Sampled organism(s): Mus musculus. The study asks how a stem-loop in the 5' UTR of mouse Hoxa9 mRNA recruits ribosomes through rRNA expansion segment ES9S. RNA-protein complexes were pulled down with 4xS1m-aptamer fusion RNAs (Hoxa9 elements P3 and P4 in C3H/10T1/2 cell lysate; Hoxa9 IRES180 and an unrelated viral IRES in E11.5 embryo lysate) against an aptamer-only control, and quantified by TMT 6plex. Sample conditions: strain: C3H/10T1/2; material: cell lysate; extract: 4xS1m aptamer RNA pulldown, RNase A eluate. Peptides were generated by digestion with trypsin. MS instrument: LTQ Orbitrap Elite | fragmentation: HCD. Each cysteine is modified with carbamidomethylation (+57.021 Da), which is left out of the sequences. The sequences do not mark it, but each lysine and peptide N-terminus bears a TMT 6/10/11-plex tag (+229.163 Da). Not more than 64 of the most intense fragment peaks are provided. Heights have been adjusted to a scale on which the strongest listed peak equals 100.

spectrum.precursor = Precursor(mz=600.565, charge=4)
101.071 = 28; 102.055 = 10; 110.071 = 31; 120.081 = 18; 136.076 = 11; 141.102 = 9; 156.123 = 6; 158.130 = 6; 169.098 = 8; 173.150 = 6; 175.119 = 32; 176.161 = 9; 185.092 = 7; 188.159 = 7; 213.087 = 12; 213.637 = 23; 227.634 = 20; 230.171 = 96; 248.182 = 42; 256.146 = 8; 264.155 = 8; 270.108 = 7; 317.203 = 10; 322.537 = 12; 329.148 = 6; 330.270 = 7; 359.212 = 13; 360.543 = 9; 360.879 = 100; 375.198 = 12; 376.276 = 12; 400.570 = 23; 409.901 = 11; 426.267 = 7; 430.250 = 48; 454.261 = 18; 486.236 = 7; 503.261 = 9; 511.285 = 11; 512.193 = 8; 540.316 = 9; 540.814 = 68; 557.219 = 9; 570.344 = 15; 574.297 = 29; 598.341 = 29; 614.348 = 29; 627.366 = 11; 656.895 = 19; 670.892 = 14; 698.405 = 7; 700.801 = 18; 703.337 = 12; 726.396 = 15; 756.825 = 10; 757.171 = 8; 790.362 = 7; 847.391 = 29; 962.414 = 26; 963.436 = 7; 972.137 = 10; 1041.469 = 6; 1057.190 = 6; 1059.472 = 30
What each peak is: 175.119 y1 +R | 375.198 y3 +AE | 503.261 y4 +Q | 574.297 y5 +A | 703.337 y6 +E | 847.391 y8 +GS | 962.414 y9 +D | 1059.472 y10 +P | 317.203 b1 +S | 454.261 b2 +H | 227.634 b2²⁺ | 511.285 b3 +G | 256.146 b3²⁺ | 322.537 b5³⁺ +PK | 540.814 b6²⁺ +D | 360.879 b6³⁺ | 614.348 b7²⁺ +F | 409.901 b7³⁺ | 670.892 b8²⁺ +L | 486.236 y4-NH3 | 1041.469 y10-H2O | 426.267 a2 | 185.092 int PD-CO | 213.087 int PD | 270.108 int PDG | 329.148 int EAQ | 557.219 int PDGSEA | 570.344 int PKD | 627.366 int GPKD | 101.071 imm(Q) | 102.055 imm(E) | 110.071 imm(H) | 120.081 imm(F) | 230.171 tag ion
Sequence: SHGPKDFLPDGSEAQAER 99%
Molecular formula: C98[13C]8H165N27[15N]2O34
Backbone bonds with an ion: 14 of 17
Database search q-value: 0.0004
Protein: tRNA-splicing endonuclease subunit Sen54 (Tsen54, Q8C2A2)
Residues: 37-54
Species: Mus musculus
Neutral mass: 2398.231 Da
Order not fixed by the main ion series: P4-K5, G11-S12, A16-E17